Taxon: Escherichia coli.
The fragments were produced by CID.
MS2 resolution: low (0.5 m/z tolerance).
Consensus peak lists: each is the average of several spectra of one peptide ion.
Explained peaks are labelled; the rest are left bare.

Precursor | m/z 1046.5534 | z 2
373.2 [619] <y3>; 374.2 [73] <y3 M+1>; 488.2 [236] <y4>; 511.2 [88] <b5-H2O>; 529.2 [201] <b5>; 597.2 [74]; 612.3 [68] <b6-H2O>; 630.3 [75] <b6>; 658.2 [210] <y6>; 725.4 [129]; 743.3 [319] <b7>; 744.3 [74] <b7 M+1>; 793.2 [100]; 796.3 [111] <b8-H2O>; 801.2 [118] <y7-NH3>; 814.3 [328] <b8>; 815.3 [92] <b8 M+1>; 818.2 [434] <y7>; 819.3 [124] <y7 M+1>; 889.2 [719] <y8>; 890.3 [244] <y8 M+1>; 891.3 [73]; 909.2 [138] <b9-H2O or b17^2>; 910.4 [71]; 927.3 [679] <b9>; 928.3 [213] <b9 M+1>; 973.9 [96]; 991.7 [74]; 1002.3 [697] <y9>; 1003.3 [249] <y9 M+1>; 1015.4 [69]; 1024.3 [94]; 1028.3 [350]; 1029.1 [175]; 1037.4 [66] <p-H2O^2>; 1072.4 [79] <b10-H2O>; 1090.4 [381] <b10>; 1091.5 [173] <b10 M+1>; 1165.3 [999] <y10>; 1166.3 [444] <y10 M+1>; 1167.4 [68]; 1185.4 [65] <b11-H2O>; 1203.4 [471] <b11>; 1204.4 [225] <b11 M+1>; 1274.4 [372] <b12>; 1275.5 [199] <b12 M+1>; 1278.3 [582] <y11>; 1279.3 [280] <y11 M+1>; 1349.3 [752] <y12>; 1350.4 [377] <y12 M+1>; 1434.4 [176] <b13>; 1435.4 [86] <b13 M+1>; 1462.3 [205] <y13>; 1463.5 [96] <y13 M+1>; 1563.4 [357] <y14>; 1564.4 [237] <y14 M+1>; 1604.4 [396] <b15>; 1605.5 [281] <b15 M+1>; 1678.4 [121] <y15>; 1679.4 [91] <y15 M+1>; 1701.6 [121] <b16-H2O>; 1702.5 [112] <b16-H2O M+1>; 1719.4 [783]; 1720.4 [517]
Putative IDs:
1. KATLDTLALYLAC(+57.02)GIDPEK [secure]
PTMs: carbamidomethylation on C13; Theoretical neutral mass: 2091.0922 Da; Source protein: Tryptophan--tRNA ligase (trpS, P00954); Location: 58-76; Order taken from the database: K1-L4, G14-I15, P17-K19